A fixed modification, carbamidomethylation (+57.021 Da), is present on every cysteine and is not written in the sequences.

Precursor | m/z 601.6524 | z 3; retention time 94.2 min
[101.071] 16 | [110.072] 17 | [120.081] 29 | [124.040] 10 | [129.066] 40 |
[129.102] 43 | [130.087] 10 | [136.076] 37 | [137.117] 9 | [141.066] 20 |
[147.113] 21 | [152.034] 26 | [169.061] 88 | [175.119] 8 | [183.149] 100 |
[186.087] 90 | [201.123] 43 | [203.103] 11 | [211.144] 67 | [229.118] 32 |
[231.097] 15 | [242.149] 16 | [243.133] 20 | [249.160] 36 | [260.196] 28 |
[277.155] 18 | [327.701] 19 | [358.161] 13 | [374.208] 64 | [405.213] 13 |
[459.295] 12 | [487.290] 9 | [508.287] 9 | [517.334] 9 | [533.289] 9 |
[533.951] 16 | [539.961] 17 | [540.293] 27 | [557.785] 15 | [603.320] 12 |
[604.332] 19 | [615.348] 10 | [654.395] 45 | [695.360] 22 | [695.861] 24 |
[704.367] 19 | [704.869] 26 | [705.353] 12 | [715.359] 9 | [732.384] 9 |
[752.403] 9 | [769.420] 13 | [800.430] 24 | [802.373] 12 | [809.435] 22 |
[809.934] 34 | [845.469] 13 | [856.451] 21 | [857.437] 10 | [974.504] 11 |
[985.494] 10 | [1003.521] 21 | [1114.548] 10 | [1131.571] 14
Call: GQPIYIQFSN[+0.9840]HKELK
Reliability: 99%
Chemical formula: C83H127N21O24 | Precursor mass error: -0.5 ppm | Bonds covered: 10 of 14 | From protein: Polypyrimidine tract-binding protein 1 (PTBP1, P26599) | Taxon: Homo sapiens | Precursor neutral mass: 1801.935 Da
Interpreted peaks: 101.071 imm. Q, 110.072 imm. H, 120.081 imm. F, 129.102 y1-18, 130.087 y1-17, 136.076 imm. Y, 147.113 y1, 169.061 b2-17, 183.149 internal PI-28, 186.087 b2, 211.144 internal PI, 242.149 internal IQ, 243.133 internal EL, 249.160 internal IY-28, 260.196 y2, 277.155 internal IY, 327.701 y5^2, 374.208 internal PIY, 405.213 internal YIQ, 487.290 internal PIYI, 508.287 internal HKEL, 517.334 y4, 539.961 y13^3, 540.293 y13^3 13C, 557.785 y9-17^2, 615.348 internal PIYIQ, 654.395 y5, 695.360 y11-18^2, 695.861 y11-17^2, 704.367 y11^2, 704.869 y11^2 13C, 769.420 y6, 800.430 b7, 809.435 y13^2, 809.934 y13^2 13C, 856.451 y7, 1003.521 y8, 1114.548 y9-17, 1131.571 y9

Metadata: Sample: Homo sapiens. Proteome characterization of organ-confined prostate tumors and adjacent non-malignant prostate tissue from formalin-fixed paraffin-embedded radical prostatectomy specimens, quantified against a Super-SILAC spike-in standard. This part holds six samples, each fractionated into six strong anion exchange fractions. Conditions of this sample: material: prostate tissue, FFPE radical prostatectomy; method: Super-SILAC spike-in standard, Q Exactive; extract: whole cell protein extract, FASP digest, SAX fractionation. The protease here was trypsin. Precursors were fragmented using HCD.